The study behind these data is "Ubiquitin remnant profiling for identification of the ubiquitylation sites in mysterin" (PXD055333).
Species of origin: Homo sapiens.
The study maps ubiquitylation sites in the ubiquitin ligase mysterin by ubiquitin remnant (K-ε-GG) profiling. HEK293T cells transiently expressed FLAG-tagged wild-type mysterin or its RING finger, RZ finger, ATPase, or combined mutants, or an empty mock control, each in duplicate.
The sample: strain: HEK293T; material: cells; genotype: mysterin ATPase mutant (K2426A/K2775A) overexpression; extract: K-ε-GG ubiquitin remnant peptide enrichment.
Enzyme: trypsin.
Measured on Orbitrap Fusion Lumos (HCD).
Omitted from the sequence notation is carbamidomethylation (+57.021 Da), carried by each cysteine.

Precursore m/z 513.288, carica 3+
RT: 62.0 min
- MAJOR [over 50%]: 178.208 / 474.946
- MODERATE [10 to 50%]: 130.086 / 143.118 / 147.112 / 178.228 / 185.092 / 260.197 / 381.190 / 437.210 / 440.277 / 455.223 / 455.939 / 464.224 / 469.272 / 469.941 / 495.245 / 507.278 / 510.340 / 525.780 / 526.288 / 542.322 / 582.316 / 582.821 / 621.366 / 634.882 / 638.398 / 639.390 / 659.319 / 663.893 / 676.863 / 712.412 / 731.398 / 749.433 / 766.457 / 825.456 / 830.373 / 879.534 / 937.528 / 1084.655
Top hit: DPK[GG]GFLQQHILK (prob. 99%)
PTMs: a diglycine remnant of ubiquitin on K3
Monoisotopic mass: 1536.8413 Da
Intensity explained: 48%
Stretches of unproven order: P2-K3, G4-F5, H9-I10
Labelled peaks: y11+++ (474.95), y1 (147.11), y9++ (542.32), y4 (510.34), y5 (638.40), y2 (260.20), y1-NH3 (130.09), y6-NH3 (749.43), b3 (455.22), y6 (766.46), y7++ (440.28), a2 (185.09), precursor-H2O+++ (507.28), y7 (879.53), b5 (659.32), y5-NH3 (621.37), b3-H2O (437.21)